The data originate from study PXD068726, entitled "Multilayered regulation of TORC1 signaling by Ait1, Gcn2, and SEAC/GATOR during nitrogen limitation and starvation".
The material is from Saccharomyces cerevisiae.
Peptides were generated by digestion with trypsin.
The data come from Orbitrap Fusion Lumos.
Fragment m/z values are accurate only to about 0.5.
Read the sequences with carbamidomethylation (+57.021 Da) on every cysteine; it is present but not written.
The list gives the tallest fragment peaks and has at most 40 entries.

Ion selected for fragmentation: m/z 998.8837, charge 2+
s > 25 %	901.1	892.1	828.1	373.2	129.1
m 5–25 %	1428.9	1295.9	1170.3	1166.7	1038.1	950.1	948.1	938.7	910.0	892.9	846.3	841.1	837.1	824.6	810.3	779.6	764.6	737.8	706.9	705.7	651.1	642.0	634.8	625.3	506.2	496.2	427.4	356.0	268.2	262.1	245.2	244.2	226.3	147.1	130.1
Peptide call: KRAAS[Phospho]EES[Phospho]DVEEDEDK (99%)
Mods: phosphorylation on S5 and phosphorylation on S8; Chemical formula: C72H119N21O41P2; Intensity explained: 32%; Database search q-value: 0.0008; Species: Saccharomyces cerevisiae
Assigned peaks: y1-18 129.1 | y1 147.1 | y2-18 244.2 | y2 262.1 | b2-17 268.2 | b3 356.0 | y3-18 373.2 | b4 427.4 | b5-98 496.2 | y4 506.2 | b6-98 625.3 | y7-17 846.3 | p-98^2+ 950.1